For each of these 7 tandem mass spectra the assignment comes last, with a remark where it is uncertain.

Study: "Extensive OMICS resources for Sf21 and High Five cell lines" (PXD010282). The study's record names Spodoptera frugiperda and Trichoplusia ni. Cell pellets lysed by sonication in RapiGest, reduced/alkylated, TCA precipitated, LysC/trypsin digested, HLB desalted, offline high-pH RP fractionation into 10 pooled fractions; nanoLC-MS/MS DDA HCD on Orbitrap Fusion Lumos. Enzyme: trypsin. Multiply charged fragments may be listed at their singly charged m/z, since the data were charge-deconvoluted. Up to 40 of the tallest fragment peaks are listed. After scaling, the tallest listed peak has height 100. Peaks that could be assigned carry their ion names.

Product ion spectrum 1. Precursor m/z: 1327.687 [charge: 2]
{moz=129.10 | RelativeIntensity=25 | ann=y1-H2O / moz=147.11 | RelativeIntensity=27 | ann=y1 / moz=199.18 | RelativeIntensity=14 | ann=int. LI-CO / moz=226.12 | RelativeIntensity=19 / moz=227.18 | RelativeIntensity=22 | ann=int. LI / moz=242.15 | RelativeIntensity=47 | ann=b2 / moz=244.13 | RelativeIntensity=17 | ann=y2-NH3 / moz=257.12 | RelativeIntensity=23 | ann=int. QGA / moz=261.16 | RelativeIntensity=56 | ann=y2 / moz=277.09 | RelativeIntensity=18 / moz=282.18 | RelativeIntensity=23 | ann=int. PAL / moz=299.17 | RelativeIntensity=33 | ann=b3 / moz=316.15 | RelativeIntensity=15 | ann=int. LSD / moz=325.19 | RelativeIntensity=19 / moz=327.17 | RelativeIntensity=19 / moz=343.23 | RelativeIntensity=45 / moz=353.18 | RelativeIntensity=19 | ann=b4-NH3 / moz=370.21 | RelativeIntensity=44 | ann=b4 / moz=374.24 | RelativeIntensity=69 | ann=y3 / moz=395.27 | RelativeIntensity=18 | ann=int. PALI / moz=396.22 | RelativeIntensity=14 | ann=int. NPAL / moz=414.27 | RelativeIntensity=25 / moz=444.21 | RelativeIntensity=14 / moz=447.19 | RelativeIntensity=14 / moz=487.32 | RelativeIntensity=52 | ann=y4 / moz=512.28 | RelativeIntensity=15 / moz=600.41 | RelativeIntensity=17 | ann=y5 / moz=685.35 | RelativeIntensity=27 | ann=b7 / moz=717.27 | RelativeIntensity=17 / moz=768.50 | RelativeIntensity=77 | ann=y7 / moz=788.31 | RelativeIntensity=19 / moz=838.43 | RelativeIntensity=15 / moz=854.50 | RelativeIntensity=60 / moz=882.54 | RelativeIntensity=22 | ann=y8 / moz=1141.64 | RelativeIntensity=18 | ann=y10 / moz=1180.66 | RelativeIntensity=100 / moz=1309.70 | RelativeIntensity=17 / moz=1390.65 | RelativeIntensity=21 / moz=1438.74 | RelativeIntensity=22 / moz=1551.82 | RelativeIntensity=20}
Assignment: IQGALSDIAQC[Carbamidomethyl]QLDMQNPALILNK
Est. probability: 0.99
Competing matches: none found
PTMs: carbamidomethylation on C11; Molecular formula: C113H192N32O37S2

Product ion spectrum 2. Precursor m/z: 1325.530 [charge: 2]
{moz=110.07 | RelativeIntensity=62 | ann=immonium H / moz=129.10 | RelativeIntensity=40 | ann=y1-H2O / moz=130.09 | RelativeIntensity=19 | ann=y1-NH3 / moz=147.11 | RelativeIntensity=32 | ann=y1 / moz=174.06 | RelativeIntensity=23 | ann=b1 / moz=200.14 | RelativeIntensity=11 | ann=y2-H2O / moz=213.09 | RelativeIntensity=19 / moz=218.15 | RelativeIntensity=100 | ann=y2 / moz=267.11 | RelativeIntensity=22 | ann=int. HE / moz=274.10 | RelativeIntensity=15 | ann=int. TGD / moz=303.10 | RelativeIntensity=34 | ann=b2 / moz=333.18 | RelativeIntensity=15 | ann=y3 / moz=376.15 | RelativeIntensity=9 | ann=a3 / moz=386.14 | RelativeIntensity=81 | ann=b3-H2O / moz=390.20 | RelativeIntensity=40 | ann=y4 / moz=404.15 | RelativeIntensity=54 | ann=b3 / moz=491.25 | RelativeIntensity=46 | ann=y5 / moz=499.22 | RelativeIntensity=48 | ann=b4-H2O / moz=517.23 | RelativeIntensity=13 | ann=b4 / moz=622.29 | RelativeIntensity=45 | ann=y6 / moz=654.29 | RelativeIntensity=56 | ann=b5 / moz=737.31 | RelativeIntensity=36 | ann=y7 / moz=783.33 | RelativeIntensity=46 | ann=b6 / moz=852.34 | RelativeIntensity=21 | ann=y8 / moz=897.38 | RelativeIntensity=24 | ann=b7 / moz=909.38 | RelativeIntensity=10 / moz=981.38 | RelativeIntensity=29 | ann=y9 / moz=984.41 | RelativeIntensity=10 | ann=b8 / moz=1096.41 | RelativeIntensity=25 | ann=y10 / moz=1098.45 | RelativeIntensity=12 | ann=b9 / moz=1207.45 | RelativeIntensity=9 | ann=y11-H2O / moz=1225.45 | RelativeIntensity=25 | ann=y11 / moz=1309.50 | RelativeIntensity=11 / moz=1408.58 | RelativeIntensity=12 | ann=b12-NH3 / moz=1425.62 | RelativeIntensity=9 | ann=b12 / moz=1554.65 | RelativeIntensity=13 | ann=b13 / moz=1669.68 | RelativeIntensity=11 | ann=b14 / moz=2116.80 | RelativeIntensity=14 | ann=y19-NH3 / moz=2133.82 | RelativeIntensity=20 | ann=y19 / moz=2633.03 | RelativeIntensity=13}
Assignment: [Acetyl]-METIHENSNNNVEDEDDMTGDAK
Est. probability: 0.99
Competing matches: none found
PTMs: acetylation on the N-terminus; Molecular formula: C103H160N30O48S2

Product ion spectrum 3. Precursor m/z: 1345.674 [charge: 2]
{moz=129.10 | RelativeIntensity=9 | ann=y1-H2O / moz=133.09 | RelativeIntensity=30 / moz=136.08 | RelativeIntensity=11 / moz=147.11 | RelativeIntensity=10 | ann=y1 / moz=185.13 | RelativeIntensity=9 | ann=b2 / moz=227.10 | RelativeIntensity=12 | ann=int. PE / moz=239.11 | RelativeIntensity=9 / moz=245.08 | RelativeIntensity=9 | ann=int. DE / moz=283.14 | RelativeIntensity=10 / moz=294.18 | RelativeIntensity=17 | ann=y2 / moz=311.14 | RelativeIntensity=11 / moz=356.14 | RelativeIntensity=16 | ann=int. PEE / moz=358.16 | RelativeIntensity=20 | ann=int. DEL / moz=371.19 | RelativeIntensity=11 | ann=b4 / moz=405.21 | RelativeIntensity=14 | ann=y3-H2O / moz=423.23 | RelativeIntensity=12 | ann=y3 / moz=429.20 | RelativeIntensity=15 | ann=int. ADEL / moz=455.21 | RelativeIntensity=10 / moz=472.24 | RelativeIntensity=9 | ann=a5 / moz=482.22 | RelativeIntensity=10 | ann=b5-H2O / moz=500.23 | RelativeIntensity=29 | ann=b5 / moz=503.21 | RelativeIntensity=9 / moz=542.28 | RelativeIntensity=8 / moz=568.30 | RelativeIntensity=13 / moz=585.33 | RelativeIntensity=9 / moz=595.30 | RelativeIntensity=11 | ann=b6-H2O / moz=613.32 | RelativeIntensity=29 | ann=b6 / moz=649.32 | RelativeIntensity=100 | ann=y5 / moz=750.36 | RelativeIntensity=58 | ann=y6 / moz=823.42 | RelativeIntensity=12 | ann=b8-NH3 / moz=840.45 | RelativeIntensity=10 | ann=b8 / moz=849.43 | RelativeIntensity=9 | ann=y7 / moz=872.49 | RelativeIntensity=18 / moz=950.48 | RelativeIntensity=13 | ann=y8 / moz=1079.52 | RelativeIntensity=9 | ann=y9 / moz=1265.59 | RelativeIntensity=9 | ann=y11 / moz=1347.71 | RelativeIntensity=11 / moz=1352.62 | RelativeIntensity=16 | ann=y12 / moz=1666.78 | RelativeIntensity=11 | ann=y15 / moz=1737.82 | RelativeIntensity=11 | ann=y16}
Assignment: LAADELINLANSLSADETVTPEEFK
Est. probability: 0.99
Competing matches: none found
PTMs: none; Molecular formula: C117H188N28O44

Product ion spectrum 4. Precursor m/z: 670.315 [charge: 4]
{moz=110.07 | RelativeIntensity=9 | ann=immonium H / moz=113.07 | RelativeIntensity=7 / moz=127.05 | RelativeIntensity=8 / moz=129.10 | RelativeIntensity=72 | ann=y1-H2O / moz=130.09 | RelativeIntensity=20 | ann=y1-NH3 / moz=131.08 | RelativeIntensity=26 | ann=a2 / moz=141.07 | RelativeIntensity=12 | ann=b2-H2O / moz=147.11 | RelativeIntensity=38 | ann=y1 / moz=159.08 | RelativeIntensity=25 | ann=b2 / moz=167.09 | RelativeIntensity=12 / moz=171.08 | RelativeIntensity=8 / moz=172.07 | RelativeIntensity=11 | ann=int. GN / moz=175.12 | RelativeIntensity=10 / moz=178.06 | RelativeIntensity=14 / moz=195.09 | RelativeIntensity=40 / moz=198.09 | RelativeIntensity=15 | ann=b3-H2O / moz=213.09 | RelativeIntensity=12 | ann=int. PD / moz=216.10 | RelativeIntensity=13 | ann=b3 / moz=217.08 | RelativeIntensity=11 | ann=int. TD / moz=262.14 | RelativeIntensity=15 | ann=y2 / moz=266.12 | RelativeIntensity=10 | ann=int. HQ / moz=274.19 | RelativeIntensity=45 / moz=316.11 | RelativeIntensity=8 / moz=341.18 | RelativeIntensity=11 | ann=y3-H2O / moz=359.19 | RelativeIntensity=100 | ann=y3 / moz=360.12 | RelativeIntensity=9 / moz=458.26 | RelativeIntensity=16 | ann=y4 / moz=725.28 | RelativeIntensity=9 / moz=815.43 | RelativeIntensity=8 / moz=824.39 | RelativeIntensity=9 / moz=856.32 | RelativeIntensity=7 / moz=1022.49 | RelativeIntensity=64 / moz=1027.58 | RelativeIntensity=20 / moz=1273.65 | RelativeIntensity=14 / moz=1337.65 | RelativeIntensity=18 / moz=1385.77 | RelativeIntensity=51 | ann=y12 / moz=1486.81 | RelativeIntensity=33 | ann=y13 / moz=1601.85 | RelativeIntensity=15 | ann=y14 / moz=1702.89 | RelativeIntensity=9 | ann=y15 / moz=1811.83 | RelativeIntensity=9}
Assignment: ASGNTDSNDNTDTPQRPHQAIVPDK
Est. probability: 0.90
Competing matches: none found
PTMs: none; Molecular formula: C108H172N36O44

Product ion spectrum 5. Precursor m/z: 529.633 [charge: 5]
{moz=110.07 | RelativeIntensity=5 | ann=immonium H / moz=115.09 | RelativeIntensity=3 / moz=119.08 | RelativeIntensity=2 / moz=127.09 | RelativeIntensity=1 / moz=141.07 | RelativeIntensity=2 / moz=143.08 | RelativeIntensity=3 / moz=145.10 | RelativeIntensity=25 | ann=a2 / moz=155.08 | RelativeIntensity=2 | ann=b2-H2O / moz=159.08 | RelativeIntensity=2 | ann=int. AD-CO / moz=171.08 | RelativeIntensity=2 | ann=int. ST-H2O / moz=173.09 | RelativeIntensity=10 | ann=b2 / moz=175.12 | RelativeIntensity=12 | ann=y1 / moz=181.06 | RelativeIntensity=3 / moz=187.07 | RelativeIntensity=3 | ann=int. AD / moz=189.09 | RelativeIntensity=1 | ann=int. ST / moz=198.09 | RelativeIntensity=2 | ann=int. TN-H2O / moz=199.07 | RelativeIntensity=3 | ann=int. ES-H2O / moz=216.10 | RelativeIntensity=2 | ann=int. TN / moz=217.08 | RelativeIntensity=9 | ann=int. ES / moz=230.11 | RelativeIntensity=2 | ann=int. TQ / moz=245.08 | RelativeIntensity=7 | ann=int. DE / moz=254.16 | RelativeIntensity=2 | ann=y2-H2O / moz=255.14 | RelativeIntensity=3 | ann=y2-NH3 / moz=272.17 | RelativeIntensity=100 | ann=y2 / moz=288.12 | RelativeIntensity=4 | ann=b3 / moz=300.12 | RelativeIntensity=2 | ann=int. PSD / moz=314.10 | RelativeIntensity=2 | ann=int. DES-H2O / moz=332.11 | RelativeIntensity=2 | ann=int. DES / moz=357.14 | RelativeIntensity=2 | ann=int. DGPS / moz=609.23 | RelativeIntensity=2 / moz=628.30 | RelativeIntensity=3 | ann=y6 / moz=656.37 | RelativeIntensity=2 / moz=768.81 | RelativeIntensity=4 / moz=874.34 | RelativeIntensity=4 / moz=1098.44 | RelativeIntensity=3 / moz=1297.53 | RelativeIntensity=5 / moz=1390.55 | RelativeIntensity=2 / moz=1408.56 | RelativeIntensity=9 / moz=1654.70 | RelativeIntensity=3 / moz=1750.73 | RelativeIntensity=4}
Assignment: TADESTNTQQAQSHHQHDGPSDPR
Est. probability: 0.60
Competing matches: none found

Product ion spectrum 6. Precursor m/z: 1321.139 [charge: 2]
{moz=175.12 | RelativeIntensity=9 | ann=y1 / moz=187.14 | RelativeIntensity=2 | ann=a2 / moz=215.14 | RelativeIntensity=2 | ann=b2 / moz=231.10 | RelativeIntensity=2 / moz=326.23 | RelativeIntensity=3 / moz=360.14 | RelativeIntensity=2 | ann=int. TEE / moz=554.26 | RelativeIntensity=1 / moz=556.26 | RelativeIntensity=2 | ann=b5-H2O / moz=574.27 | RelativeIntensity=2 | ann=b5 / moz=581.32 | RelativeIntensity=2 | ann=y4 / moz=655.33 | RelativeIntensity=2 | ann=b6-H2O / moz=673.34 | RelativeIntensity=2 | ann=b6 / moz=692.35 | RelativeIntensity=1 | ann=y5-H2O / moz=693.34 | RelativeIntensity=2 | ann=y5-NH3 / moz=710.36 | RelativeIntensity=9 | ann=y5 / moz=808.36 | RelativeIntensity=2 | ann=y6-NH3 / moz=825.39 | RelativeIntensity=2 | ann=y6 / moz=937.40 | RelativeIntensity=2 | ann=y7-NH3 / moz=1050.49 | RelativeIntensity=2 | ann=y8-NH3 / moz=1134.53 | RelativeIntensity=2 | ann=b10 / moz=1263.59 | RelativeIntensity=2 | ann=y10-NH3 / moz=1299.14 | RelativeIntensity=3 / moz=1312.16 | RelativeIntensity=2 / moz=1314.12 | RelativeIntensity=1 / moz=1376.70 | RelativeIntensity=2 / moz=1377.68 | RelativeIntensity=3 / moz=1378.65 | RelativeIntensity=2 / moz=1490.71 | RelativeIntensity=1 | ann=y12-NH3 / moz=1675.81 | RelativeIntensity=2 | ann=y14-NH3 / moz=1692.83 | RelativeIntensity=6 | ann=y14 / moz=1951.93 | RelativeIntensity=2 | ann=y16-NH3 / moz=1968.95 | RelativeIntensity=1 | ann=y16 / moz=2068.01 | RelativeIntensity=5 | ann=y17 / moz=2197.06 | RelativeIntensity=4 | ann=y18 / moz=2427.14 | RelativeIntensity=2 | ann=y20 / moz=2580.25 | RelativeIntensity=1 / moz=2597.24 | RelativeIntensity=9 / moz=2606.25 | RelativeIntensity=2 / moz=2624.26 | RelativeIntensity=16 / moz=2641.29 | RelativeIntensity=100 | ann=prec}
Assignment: TLTEEVFENAINNVIEDESYRR
Est. probability: 0.90
Competing matches: none found
PTMs: none; Molecular formula: C113H177N31O42

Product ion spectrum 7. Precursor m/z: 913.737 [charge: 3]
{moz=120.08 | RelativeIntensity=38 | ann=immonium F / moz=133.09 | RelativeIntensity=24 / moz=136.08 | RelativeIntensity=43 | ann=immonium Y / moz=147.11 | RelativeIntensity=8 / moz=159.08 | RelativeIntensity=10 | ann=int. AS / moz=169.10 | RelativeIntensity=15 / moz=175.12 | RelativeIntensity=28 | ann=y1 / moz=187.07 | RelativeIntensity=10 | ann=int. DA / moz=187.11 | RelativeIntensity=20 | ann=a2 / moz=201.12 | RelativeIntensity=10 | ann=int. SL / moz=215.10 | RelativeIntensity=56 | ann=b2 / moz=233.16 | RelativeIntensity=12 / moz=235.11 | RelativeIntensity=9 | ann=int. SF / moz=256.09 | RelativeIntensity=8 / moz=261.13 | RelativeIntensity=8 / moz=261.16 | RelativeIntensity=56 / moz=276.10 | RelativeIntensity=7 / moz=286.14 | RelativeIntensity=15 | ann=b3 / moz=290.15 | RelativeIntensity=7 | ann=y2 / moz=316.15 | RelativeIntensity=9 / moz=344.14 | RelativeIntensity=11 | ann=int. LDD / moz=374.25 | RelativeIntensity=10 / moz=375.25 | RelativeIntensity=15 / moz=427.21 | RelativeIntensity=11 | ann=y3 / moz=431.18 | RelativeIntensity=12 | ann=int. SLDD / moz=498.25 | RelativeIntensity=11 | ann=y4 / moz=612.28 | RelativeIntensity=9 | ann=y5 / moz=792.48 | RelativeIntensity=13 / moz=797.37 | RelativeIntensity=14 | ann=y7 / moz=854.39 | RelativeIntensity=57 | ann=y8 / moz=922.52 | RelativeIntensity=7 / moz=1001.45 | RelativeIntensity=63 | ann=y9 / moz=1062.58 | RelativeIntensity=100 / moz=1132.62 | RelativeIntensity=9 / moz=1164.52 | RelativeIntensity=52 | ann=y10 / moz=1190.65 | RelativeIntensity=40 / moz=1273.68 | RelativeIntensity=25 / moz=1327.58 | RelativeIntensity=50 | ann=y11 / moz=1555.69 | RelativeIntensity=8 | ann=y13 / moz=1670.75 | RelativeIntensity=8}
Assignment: VDASDSFFSLDDIYYFGGQNAHDR
Est. probability: 0.99
Competing matches: none found
PTMs: none; Molecular formula: C122H167N31O42